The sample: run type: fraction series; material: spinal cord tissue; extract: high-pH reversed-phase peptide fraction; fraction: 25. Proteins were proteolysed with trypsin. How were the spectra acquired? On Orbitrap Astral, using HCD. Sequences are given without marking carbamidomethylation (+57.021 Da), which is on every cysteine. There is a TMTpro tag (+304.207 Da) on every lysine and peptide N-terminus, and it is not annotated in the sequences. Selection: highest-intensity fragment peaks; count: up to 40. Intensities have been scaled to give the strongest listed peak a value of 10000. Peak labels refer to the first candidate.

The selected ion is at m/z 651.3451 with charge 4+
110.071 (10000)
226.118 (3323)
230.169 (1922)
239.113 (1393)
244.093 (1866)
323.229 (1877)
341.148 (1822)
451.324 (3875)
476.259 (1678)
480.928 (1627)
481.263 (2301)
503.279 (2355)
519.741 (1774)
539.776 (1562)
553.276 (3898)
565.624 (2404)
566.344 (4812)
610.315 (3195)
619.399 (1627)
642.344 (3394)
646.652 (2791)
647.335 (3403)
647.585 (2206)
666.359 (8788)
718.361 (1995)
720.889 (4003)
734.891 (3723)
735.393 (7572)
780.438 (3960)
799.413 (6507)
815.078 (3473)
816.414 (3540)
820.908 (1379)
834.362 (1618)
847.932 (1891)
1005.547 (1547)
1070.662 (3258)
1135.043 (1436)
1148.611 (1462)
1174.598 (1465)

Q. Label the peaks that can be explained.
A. {"451.324": "y1 +K", "566.344": "y2 +D", "780.438": "y4 +DV", "1005.547": "y6 +PQ", "503.279": "y6(2+)", "553.276": "b6(2+)", "666.359": "b8(2+) +LL", "734.891": "b9(2+) +H", "799.413": "b10(2+) +E", "847.932": "b11(2+) +P", "565.624": "b11(3+)", "646.652": "b13(3+) +QD", "226.118": "int(PQ)", "244.093": "int(QD)", "110.071": "Imm-H"}

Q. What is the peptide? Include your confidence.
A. EEQREELLHEPQDVDK, probability 0.99

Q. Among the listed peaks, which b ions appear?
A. b6, b8, b9, b10, b11 and b13.

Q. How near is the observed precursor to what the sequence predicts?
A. That is an error of -0.7 ppm, since the calculated m/z is 651.3456.

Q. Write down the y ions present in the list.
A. y1, y2, y4 and y6.

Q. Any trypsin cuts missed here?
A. 1 left uncut: after R4.